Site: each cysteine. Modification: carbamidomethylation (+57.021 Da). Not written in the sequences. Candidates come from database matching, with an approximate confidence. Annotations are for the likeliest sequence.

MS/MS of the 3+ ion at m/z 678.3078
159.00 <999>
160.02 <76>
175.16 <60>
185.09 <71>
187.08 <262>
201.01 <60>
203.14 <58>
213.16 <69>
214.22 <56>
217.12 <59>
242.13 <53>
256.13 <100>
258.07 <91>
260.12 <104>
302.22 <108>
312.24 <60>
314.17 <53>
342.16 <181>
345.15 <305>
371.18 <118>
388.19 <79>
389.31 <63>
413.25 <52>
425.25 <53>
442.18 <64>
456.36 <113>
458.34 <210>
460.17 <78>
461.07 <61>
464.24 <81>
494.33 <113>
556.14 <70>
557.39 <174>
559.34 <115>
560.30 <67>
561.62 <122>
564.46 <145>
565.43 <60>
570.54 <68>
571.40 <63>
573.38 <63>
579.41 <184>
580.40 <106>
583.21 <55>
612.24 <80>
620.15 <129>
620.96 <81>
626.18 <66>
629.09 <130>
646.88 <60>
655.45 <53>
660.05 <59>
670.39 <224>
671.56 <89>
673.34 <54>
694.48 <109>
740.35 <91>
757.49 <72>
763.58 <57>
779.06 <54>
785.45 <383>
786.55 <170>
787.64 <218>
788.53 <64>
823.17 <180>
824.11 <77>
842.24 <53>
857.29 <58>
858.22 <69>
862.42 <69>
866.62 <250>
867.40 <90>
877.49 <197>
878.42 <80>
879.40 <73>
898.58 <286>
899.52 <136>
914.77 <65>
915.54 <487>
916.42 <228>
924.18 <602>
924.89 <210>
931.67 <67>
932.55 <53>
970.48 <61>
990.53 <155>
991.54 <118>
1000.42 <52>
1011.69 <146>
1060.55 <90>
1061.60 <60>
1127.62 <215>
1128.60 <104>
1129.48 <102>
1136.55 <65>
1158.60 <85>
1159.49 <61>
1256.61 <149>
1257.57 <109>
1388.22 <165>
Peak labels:
260.12: y2 +LK
388.19: y3 +Q
877.49: y7
990.53: y8 +I
1127.62: y9 +H
564.46: y9++
1256.61: y10 +E
629.09: y10++
694.48: y11++ +M
787.64: y12++ +W
866.62: y14++ +SA
924.18: y15++ +D
187.08: b2 +SV
302.22: b3 +D
460.17: b5 +SA
442.18: b5-H2O
371.18: b4-H2O or y3-NH3
823.17: y13++ or b14++
159.00: Imm-W
878.42: y7 13C
991.54: y8 13C
1128.60: y9 13C
1257.57: y10 13C
Suggested sequence: SVDSAWMEHIDNMEQLK
Probability correct: 0.99
Next best: nothing close
Elemental formula: C86H133N23O30S2 | Theoretical neutral mass: 2031.9030 Da | Share of listed intensity explained: 37% | Cleavages seen: 10 of 16

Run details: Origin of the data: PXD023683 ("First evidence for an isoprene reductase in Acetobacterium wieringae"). The protein sample was treated with trypsin for digestion. MS instrument: Orbitrap Fusion Lumos | fragmentation: HCD. MS2 resolution: low (0.5 m/z tolerance).